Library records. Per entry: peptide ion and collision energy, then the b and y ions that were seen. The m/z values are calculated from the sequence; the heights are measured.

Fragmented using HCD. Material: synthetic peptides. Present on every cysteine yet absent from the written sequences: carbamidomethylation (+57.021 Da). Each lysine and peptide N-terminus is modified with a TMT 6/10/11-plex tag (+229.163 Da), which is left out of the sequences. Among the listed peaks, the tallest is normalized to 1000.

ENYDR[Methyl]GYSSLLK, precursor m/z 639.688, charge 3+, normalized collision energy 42
```
359.213:290 <b(1)+>
376.276:1000 <y(1)+>
461.235:40 <b(5)++>
473.256:320 <b(2)+>
489.360:650 <y(2)+>
583.858:300 <y(8)++>
602.444:210 <y(3)+>
636.319:210 <b(3)+>
658.309:120 <b(9)++>
689.476:250 <y(4)+>
714.852:130 <b(10)++>
751.346:610 <b(4)+>
771.393:40 <b(11)++>
776.508:270 <y(5)+>
779.925:50 <y(11)++>
939.571:50 <y(6)+>
996.593:160 <y(7)+>
```

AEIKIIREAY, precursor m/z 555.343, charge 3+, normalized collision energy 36
```
182.081:390 <y(1)+>
253.118:60 <y(2)+>
301.207:150 <b(1)+>
430.250:300 <b(2)+>
450.800:930 <b(4)++>
507.342:1000 <b(5)++>
538.262:110 <y(4)+>
543.334:140 <b(3)+>
561.348:140 <y(7)++>
563.884:630 <b(6)++>
617.890:410 <y(8)++>
651.346:140 <y(5)+>
682.411:270 <y(9)++>
764.430:120 <y(6)+>
1121.688:30 <y(7)+>
```

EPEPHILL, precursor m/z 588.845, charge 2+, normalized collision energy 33
```
245.186:20 <y(2)+>
359.213:40 <b(1)+>
410.214:1000 <b(5)++>
466.756:250 <b(6)++>
523.298:80 <b(7)++>
585.308:190 <b(3)+>
592.382:20 <y(5)+>
682.361:90 <b(4)+>
819.420:50 <b(5)+>
```

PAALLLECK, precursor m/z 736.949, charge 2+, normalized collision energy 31
```
327.223:40 <b(1)+>
376.276:380 <y(1)+>
398.260:500 <b(2)+>
469.297:850 <b(3)+>
536.306:710 <y(2)+>
582.381:1000 <b(4)+>
665.349:710 <y(3)+>
695.465:890 <b(5)+>
778.433:900 <y(4)+>
808.549:590 <b(6)+>
891.517:880 <y(5)+>
937.592:550 <b(7)+>
1004.601:620 <y(6)+>
1075.638:470 <y(7)+>
1097.623:170 <b(8)+>
1146.675:220 <y(8)+>
```

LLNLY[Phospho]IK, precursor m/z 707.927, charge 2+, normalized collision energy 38
```
343.254:1000 <b(1)+>
376.276:870 <y(1)+>
456.338:510 <b(2)+>
489.360:340 <y(2)+>
570.381:410 <b(3)+>
683.465:230 <b(4)+>
732.389:240 <y(3)+>
845.474:220 <y(4)+>
926.495:210 <b(5)+>
959.516:290 <y(5)+>
1039.579:110 <b(6)+>
1072.600:260 <y(6)+>
```

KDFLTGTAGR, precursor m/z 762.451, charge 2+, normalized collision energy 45
```
175.119:740 <y(1)+>
232.140:150 <y(2)+>
303.178:150 <y(3)+>
404.225:70 <y(4)+>
461.247:220 <y(5)+>
532.331:120 <b(5)++>
560.842:240 <b(6)++>
562.294:130 <y(6)+>
587.428:140 <b(1)+>
611.366:70 <b(7)++>
675.378:150 <y(7)+>
702.455:550 <b(2)+>
822.447:1000 <y(8)+>
849.523:150 <b(3)+>
937.474:130 <y(9)+>
962.608:100 <b(4)+>
1120.677:40 <b(6)+>
1349.783:180 <b(9)+>
```

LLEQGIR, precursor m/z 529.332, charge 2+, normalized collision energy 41
```
175.119:1000 <y(1)+>
288.203:50 <y(2)+>
343.254:590 <b(1)+>
345.224:90 <y(3)+>
456.338:360 <b(2)+>
473.283:390 <y(4)+>
585.381:550 <b(3)+>
713.440:300 <b(4)+>
715.410:350 <y(6)+>
770.461:650 <b(5)+>
```

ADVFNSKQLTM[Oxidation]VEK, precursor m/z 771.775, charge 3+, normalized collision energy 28
```
376.276:667 <y(1)+>
416.234:1000 <b(2)+>
505.318:333 <y(2)+>
610.856:333 <b(7)++>
674.885:1000 <b(8)++>
731.427:1000 <b(9)++>
781.951:667 <b(10)++>
```

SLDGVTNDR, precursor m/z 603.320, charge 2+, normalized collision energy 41
```
175.119:1000 <y(1)+>
290.146:70 <y(2)+>
317.202:270 <b(1)+>
404.189:40 <y(3)+>
430.286:110 <b(2)+>
505.237:60 <y(4)+>
545.313:550 <b(3)+>
602.335:540 <b(4)+>
604.305:20 <y(5)+>
661.326:880 <y(6)+>
701.403:250 <b(5)+>
776.353:90 <y(7)+>
802.451:70 <b(6)+>
889.437:70 <y(8)+>
916.494:30 <b(7)+>
1031.521:130 <b(8)+>
```

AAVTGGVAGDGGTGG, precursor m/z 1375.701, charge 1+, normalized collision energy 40
```
234.108:20 <y(3)+>
301.207:610 <b(1)+>
372.244:1000 <b(2)+>
471.313:420 <b(3)+>
572.361:150 <b(4)+>
629.382:210 <b(5)+>
686.403:400 <b(6)+>
785.472:100 <b(7)+>
856.509:30 <b(8)+>
913.530:10 <b(9)+>
1028.557:20 <b(10)+>
```

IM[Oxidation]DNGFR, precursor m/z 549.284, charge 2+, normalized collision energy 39
```
175.119:520 <y(1)+>
322.187:30 <y(2)+>
343.254:230 <b(1)+>
379.209:70 <y(3)+>
490.290:40 <b(2)+>
493.252:1000 <y(4)+>
605.317:100 <b(3)+>
608.279:60 <y(5)+>
719.360:20 <b(4)+>
755.314:10 <y(6)+>
776.381:50 <b(5)+>
```

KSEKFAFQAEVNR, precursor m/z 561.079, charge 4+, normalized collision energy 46
```
175.119:1000 <y(1)+>
289.162:170 <y(2)+>
294.218:110 <b(1)++>
337.734:60 <b(2)++>
387.592:140 <b(4)+++>
388.230:330 <y(3)+>
402.255:170 <b(3)++>
436.615:230 <b(5)+++>
460.294:420 <b(6)+++>
509.316:210 <b(7)+++>
517.273:120 <y(4)+>
552.003:270 <b(8)+++>
575.682:70 <b(9)+++>
580.884:50 <b(4)++>
587.428:40 <b(1)+>
588.310:260 <y(5)+>
618.696:30 <b(10)+++>
654.418:60 <b(5)++>
689.733:30 <b(12)+++>
689.937:80 <b(6)++>
716.369:120 <y(6)+>
719.904:20 <y(10)++>
763.471:70 <b(7)++>
803.503:40 <b(3)+>
827.500:80 <b(8)++>
863.019:20 <b(9)++>
863.437:110 <y(7)+>
927.540:10 <b(10)++>
934.474:90 <y(8)+>
1081.542:60 <y(9)+>
```